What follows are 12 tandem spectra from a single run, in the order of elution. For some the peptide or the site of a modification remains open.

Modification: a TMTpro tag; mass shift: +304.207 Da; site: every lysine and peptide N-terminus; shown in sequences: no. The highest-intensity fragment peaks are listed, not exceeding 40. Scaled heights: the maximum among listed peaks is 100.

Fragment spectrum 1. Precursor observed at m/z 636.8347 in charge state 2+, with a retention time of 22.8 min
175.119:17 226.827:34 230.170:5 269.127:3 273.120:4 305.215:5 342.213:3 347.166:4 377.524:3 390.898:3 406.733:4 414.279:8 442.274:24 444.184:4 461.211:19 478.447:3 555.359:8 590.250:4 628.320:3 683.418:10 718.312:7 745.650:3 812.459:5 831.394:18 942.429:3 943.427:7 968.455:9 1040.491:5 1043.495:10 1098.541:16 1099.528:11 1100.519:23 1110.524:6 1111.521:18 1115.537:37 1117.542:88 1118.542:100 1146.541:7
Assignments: y1 = 175.119; y3 = 347.166; y4 = 461.211; y5 = 590.250; y6 = 718.312; y7 = 831.394; b1 = 442.274; b2 = 555.359; b3 = 683.418; b4 = 812.459; b4(2+) = 406.733; b7 = 1098.541; y2-NH3 = 273.120; y4-NH3 = 444.184; a1 = 414.279; precursor-NH3(2+) = 628.320; whole tag = 305.215
Leading candidate: HLQENGDR
Conf.: 0.99

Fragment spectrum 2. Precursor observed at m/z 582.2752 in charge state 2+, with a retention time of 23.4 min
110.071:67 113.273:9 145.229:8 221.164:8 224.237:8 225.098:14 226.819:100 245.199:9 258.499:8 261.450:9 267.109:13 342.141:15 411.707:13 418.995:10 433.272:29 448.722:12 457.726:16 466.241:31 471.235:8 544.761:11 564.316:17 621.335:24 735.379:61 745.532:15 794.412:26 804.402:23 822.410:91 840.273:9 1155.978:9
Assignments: y3 = 342.141; b1 = 433.272; b2 = 564.316; b3 = 621.335; b4 = 735.379; b5 = 822.410; b7(2+) = 544.761; b5-H2O = 804.402; b6-H2O(2+) = 471.235; a5 = 794.412; SH internal = 225.098; HE internal = 267.109; imm(H) = 110.071
Leading candidate: QMGNSHEG
Conf.: 0.90

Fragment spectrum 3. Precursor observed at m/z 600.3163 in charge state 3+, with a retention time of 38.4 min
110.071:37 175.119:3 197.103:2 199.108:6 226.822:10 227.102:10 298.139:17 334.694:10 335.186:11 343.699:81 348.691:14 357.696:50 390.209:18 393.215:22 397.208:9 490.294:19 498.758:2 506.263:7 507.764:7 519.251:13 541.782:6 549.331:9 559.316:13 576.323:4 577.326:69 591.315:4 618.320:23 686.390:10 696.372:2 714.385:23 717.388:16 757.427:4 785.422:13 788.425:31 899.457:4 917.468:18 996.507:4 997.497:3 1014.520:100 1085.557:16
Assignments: y1 = 175.119; y4 = 390.209; y5 = 519.251; y6 = 618.320; y7 = 717.388; y8 = 788.425; y9 = 917.468; y10 = 1014.520; y10(2+) = 507.764; y11 = 1085.557; b2 = 490.294; b3 = 577.326; b4 = 714.385; b4(2+) = 357.696; b5 = 785.422; b5(2+) = 393.215; b7(2+) = 506.263; b8(2+) = 541.782; b9(2+) = 591.315; y9-H2O = 899.457; y10-H2O = 996.507; y10-NH3 = 997.497; y10-H2O(2+) = 498.758; b3-H2O = 559.316; b4-H2O = 696.372; b4-H2O(2+) = 348.691; a3 = 549.331; a4 = 686.390; a5 = 757.427; PE-CO internal = 199.108; PE internal = 227.102; APE internal = 298.139; PEAV internal = 397.208; imm(H) = 110.071
Leading candidate: ANSHAPEAVVEGASR
Conf.: 0.99

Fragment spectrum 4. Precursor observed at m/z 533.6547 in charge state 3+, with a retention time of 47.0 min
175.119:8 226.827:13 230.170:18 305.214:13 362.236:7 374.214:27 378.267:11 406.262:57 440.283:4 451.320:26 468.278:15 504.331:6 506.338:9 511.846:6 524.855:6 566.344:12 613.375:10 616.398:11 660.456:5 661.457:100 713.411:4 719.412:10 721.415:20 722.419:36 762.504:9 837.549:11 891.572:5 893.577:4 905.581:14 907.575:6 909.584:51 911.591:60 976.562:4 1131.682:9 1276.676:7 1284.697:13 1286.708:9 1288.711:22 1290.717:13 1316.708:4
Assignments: y1 = 175.119; y3 = 374.214; y7 = 1131.682; y7(2+) = 566.344; b1 = 468.278; b5(2+) = 613.375; a1 = 440.283; whole tag = 305.214
Leading candidate: YPLKDAQR
Conf.: 0.90

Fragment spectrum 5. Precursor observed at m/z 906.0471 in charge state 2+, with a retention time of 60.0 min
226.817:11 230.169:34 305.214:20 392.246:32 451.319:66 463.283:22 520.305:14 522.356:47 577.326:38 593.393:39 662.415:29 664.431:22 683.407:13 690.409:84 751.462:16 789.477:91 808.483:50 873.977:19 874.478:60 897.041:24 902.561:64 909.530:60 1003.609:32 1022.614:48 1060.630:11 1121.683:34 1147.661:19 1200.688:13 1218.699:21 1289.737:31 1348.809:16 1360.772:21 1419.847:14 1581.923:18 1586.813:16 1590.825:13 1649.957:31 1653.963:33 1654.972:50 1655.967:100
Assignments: y1 = 451.319; y2 = 522.356; y3 = 593.393; y4 = 664.431; y5 = 751.462; y6 = 808.483; y7 = 909.530; y8 = 1022.614; y9 = 1121.683; y12 = 1348.809; y13 = 1419.847; b1 = 392.246; b2 = 463.283; b3 = 520.305; b4 = 577.326; b5 = 690.409; b6 = 789.477; b7 = 902.561; b8 = 1003.609; b9 = 1060.630; b10 = 1147.661; b11 = 1218.699; b12 = 1289.737; b13 = 1360.772; b11-H2O = 1200.688; a5 = 662.415; precursor-H2O(2+) = 897.041; whole tag = 305.214
Leading candidate: SAGGIVLTGSAAAK
Conf.: 0.99

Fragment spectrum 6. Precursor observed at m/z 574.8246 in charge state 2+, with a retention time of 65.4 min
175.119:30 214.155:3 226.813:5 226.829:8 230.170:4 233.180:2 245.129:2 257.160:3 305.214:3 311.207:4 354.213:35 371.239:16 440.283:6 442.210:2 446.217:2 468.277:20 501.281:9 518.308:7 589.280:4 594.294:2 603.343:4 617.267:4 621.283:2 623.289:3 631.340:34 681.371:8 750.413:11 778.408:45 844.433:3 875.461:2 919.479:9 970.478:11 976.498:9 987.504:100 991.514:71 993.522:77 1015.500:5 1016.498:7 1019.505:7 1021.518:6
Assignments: y1 = 175.119; y3 = 371.239; b4 = 778.408; b5 = 875.461; y2-NH3 = 257.160; y3-NH3 = 354.213; a4 = 750.413; whole tag = 305.214
Leading candidate: MENVPVR
Conf.: 0.30

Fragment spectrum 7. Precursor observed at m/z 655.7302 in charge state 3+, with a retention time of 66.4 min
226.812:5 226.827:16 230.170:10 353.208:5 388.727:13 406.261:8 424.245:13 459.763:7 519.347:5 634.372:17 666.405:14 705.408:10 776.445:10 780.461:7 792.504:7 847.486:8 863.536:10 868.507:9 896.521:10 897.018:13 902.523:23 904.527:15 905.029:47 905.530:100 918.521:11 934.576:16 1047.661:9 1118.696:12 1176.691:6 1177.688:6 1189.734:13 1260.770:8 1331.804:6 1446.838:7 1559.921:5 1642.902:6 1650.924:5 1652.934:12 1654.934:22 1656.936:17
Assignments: y4 = 792.504; y5 = 863.536; y6 = 934.576; y7 = 1047.661; y8 = 1118.696; y9 = 1189.734; y10 = 1260.770; y11 = 1331.804; y11(2+) = 666.405; y12 = 1446.838; y13 = 1559.921; y13(2+) = 780.461; b1 = 406.261; b2 = 519.347; b3 = 634.372; b4 = 705.408; b5 = 776.445; b6 = 847.486; b7 = 918.521
Leading candidate: TLDAAAALAAANKR
Conf.: 0.99

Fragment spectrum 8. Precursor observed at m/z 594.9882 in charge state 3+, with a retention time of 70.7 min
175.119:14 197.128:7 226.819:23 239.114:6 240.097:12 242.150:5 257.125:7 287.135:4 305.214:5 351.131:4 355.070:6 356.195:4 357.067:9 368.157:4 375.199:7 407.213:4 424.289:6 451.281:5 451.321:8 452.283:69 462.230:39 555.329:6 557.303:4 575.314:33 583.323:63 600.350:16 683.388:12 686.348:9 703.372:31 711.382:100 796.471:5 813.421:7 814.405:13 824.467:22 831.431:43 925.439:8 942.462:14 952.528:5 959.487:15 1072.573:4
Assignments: y1 = 175.119; y3 = 375.199; y4 = 462.230; y5 = 575.314; y6 = 703.372; y7 = 831.431; y8 = 959.487; y9 = 1072.573; b1 = 452.283; b2 = 583.323; b3 = 711.382; b4 = 824.467; b5 = 952.528; y2-NH3 = 287.135; y5-H2O = 557.303; y6-NH3 = 686.348; y7-H2O = 813.421; y7-NH3 = 814.405; y7-H2O(2+) = 407.213; y8-NH3 = 942.462; a1 = 424.289; a2 = 555.329; a3 = 683.388; a4 = 796.471; QL internal = 242.150; QQ internal = 257.125; whole tag = 305.214
Leading candidate: FMQLQQQISAER
Conf.: 0.99

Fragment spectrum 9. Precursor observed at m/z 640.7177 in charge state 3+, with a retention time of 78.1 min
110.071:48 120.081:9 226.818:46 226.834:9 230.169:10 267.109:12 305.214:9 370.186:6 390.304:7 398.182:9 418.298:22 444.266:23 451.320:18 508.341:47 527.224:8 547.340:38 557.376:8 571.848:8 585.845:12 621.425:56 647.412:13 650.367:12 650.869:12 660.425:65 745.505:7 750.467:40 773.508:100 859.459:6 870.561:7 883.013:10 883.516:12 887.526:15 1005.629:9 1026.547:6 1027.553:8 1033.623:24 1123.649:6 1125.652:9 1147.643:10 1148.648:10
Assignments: y1 = 451.320; y2 = 508.341; y3 = 621.425; y4 = 750.467; y5 = 887.526; y5(2+) = 444.266; y7 = 1147.643; b1 = 418.298; b2 = 547.340; b3 = 660.425; b4 = 773.508; b5 = 870.561; b6 = 1033.623; b7(2+) = 585.845; b8(2+) = 650.367; a1 = 390.304; a6 = 1005.629; HE internal = 267.109; PYH internal = 398.182; PYHE internal = 527.224; imm(H) = 110.071; whole tag = 305.214; b8(2+) iso1 = 650.869; y7 iso1 = 1148.648
Leading candidate: IELLPYHELGK
Conf.: 0.99

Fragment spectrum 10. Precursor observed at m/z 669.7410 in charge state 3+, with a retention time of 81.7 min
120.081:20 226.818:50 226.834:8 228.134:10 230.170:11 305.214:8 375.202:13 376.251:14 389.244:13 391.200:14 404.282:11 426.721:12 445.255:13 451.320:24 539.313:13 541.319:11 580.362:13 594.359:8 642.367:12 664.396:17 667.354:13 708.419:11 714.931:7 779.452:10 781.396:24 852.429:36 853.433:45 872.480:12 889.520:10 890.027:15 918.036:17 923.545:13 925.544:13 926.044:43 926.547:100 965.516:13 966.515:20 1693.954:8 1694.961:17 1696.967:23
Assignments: y1 = 451.320; y2 = 580.362; y3 = 708.419; b5 = 889.520; b5(2+) = 445.255; b5-NH3 = 872.480; whole tag = 305.214
Leading candidate: EALRDLLALQEK
Conf.: 0.90

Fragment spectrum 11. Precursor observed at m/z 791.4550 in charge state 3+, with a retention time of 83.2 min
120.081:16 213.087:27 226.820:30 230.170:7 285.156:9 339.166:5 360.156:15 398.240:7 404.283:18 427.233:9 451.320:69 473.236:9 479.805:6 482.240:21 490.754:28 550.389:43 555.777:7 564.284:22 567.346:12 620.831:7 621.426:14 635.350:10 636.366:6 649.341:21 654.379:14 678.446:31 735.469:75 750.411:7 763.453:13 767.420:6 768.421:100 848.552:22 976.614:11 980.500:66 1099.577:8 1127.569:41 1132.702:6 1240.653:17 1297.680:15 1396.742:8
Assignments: y1 = 451.320; y2 = 550.389; y3 = 621.426; y4 = 678.446; y5 = 735.469; y6 = 848.552; y7 = 976.614; y9 = 1132.702; b1 = 404.283; b2 = 567.346; b3 = 654.379; b4 = 768.421; b6 = 980.500; b7 = 1127.569; b8 = 1240.653; b9 = 1297.680; b10 = 1396.742; b3-H2O = 636.366; b4-H2O = 750.411; a7 = 1099.577; PD internal = 213.087; GVQ internal = 285.156; PDF internal = 360.156; IGVQ internal = 398.240; PDFI internal = 473.236; imm(F) = 120.081
Leading candidate: VYSNPDFIGVQLGGAVK
Conf.: 0.99

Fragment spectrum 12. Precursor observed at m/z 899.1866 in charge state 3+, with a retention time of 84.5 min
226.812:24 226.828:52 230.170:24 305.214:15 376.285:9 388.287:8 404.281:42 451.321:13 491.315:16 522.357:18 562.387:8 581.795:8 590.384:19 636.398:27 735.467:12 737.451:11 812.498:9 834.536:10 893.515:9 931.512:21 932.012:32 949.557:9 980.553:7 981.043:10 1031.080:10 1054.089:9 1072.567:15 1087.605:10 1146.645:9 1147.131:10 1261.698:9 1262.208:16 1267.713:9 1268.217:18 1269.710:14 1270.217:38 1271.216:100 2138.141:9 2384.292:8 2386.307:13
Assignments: y1 = 451.321; y2 = 522.357; y3 = 636.398; y4 = 735.467; y5 = 834.536; y6 = 949.557; y9(2+) = 812.498; y15(2+) = 1146.645; b1 = 404.281; b2 = 491.315; b3 = 590.384; b4 = 737.451; b7 = 1072.567; b11(2+) = 931.512; b12(2+) = 981.043; b14(2+) = 1087.605; a1 = 376.285; a3 = 562.387; precursor-NH3(3+) = 893.515; whole tag = 305.214; b11(2+) iso1 = 932.012
Leading candidate: VSVFGYDLEKDVVNAK
Conf.: 0.99

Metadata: Proteins were cut into peptides with trypsin. The measurements were made on Orbitrap Fusion Lumos.